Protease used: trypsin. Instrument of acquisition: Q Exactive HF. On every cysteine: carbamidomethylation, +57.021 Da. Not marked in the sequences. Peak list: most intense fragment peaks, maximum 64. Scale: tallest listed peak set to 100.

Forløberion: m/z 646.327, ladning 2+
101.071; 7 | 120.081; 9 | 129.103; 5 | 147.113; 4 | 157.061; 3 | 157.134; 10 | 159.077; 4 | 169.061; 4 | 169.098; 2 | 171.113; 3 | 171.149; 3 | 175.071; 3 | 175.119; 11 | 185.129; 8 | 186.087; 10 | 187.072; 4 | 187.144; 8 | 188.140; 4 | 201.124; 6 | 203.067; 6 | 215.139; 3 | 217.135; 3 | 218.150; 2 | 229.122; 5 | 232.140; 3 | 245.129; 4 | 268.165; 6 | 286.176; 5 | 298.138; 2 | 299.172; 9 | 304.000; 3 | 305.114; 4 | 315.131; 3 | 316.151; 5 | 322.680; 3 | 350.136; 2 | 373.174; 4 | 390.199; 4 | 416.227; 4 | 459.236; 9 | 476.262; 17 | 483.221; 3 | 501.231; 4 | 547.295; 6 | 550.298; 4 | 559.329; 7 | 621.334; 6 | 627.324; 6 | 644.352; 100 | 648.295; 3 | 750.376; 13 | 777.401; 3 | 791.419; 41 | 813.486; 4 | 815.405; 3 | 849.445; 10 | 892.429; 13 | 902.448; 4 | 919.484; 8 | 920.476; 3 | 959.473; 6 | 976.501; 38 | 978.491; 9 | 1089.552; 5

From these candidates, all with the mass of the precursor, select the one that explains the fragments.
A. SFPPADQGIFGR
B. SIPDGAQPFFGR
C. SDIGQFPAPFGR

C.

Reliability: 0.99
Fragment assignments: 175.119 -> y(1); 232.140 -> y(2); 476.262 -> y(4); 547.295 -> y(5); 644.352 -> y(6); 322.680 -> y(6)++; 791.419 -> y(7); 919.484 -> y(8); 976.501 -> y(9); 203.067 -> b(2); 316.151 -> b(3); 373.174 -> b(4); 501.231 -> b(5); 648.295 -> b(6); 459.236 -> y(4)-NH3; 627.324 -> y(6)-NH3; 902.448 -> y(8)-NH3; 959.473 -> y(9)-NH3; 298.138 -> b(3)-H2O; 483.221 -> b(5)-H2O; 175.071 -> a(2); 169.098 -> internal-PA; 171.113 -> internal-IG; 186.087 -> internal-GQ; 217.135 -> internal-FP-CO; 245.129 -> internal-FP; 299.172 -> internal-IGQ; 101.071 -> Q immonium; 120.081 -> F immonium
Likely co-fragmented peptide: DAQEVEAFLDR, charge 2, m/z 646.81; its peaks: 187.072 -> b(2); 315.131 -> b(3); 550.298 -> y(4); 621.334 -> y(5); 750.376 -> y(6); 849.445 -> y(7); 978.491 -> y(8)